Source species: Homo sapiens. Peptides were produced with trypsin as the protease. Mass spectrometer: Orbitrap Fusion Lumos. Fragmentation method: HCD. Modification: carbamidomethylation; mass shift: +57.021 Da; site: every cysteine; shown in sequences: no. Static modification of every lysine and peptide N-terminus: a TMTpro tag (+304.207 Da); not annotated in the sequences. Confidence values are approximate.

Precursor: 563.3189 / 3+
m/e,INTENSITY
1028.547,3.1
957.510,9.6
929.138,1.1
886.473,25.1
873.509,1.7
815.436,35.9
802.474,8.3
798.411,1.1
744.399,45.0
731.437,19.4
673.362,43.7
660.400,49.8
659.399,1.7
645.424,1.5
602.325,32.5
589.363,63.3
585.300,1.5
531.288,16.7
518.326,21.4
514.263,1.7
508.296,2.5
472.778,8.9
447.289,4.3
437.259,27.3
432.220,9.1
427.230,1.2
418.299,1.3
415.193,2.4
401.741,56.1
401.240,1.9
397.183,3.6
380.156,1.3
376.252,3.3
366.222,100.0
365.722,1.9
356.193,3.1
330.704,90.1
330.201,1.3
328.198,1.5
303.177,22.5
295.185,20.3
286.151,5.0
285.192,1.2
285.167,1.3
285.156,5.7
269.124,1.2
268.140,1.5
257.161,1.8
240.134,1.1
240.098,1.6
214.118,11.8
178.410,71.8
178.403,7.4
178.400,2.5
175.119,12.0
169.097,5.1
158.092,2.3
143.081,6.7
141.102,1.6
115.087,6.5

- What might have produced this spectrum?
  AAAAAAAAAAAAVEQR
Confidence: 99%

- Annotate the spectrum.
  115.087 int(AA-CO), 143.081 int(AA), 158.092 y1-NH3, 175.119 y1, 214.118 int(AAA), 285.156 int(AAAA), 285.167 y2-H2O, 286.151 y2-NH3, 303.177 y2, 376.252 b1, 415.193 y3-NH3, 432.220 y3, 447.289 b2, 514.263 y4-NH3, 518.326 b3, 531.288 y4, 585.300 y5-NH3, 589.363 b4, 602.325 y5, 660.400 b5, 673.362 y6, 731.437 b6, 744.399 y7, 798.411 y8-NH3, 802.474 b7, 815.436 y8, 873.509 b8, 886.473 y9, 957.510 y10, 1028.547 y11

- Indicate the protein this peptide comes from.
  Probable E3 ubiquitin-protein ligase IRF2BPL (IRF2BPL, Q9H1B7), residues 153 to 168.

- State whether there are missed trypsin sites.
  No, none.